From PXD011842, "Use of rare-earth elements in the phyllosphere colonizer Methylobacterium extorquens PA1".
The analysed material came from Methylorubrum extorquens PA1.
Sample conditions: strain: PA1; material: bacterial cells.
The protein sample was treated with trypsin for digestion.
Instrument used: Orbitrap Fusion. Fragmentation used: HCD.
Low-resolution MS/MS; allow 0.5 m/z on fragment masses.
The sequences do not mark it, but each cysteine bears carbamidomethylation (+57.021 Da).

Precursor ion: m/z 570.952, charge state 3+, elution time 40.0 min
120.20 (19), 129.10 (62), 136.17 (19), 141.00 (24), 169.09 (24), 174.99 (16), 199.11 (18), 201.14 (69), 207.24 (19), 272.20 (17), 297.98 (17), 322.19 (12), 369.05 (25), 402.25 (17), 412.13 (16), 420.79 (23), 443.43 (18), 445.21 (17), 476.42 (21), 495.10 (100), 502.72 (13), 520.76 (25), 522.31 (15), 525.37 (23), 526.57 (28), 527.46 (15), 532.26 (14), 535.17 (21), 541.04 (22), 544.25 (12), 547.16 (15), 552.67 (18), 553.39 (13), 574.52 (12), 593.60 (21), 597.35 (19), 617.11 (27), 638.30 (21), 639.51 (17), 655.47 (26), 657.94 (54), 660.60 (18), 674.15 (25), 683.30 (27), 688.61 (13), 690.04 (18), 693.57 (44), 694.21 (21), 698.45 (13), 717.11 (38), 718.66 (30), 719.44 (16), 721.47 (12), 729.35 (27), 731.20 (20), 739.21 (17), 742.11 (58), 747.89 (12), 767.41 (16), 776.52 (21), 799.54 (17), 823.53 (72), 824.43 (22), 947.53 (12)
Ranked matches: {"DLPAEAYKPAPNRDGP": "98%"}
PTMs: none; Molecular formula: C75H115N21O25; Intensity explained: 35%; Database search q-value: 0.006; Measured neutral mass: 1709.834 Da
Assignments:
- 655.47: y_6
- 823.53: y_8
- 476.42: y_9++
- 593.60: y_11++
- 657.94: y_12++
- 693.57: y_13++
- 742.11: y_14++
- 495.10: y_14+++
- 597.35: b_6
- 445.21: b_8++
- 201.14: a_2
- 136.17: Y immonium
- 824.43: y_8 isotope